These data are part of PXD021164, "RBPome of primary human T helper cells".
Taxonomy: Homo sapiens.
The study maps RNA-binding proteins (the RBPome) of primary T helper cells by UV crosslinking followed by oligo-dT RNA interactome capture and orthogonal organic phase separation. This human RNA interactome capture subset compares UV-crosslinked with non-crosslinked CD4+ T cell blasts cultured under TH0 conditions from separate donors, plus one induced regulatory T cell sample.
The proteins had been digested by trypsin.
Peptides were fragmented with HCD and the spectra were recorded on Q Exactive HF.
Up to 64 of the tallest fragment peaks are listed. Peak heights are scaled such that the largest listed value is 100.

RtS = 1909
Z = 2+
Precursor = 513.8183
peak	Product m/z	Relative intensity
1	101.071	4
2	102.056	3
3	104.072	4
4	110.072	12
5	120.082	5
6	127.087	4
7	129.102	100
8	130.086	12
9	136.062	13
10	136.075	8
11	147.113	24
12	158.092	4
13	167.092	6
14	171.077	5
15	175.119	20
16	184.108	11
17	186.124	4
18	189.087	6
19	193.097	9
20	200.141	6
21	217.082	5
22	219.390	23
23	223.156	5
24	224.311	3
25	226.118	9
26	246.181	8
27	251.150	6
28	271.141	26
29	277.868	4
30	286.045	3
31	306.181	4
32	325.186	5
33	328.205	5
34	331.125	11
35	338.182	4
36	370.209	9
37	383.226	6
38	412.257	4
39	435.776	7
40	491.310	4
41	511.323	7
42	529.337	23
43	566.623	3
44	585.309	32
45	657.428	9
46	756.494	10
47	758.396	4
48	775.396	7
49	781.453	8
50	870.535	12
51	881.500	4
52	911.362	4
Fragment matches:
y1: 147.113
y2: 246.181
y5: 529.337
y6: 657.428
y7: 756.494
y8: 870.535
y8^2: 435.776
b2: 271.141
b3: 370.209
b7: 781.453
y1-NH3: 130.086
y5-H2O: 511.323
a1: 129.102
internal PSVV: 383.226
internal VKPS: 412.257
Peptide: [Carbamidomethyl]-VNVKPSVVK
Match confidence: 0.85
Chemical formula: C46H83N13O13 | Calculated mass: 1025.6233 Da | Error: -1.2 ppm | Intensity explained: 50% | Bond coverage: 6 of 8 | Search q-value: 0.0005 | From protein: Zinc finger CCCH domain-containing protein 11A (ZC3H11A, O75152) | Position in protein: 651-659 | Neutral mass: 1025.622 Da | Stretches of unproven order: P5-V7